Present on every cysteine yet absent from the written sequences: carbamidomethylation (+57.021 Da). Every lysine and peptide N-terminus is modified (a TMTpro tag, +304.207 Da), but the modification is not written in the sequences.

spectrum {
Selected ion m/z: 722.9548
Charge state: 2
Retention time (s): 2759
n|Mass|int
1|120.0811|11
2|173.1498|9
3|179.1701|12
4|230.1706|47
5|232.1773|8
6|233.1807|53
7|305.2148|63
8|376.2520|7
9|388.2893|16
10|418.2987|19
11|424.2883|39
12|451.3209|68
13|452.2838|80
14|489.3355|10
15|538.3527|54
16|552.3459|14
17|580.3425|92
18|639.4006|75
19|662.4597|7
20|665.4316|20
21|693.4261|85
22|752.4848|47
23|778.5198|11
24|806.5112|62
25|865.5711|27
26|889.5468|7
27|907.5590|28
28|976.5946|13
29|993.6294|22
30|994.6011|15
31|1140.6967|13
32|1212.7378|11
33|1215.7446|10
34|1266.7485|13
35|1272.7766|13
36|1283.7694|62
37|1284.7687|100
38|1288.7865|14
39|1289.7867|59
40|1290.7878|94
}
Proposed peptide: FQLLTSK [99%]
Modifications: only the fixed ones | Monoisotopic mass: 1443.8946 Da | Mass error: +0.3 ppm | Bonds covered: 6 of 6 | Protein: SCL-interrupting locus protein (STIL, Q15468) | Species: Homo sapiens
Marked peaks: 451.3209 y1; 538.3527 y2; 639.4006 y3; 752.4848 y4; 865.5711 y5; 993.6294 y6; 452.2838 b1; 580.3425 b2; 693.4261 b3; 806.5112 b4; 907.5590 b5; 889.5468 b5-H2O; 424.2883 a1; 552.3459 a2; 665.4316 a3; 778.5198 a4; 120.0811 Imm-F; 305.2148 intact tag

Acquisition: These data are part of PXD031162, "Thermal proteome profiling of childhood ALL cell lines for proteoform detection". Source organism: Homo sapiens. The sample: material: cells; health: childhood B cell precursor acute lymphoblastic leukemia; extract: soluble protein after heat treatment; fraction: 56. Protein cleavage by trypsin. Acquisition details: instrument Q Exactive HF, fragmentation HCD.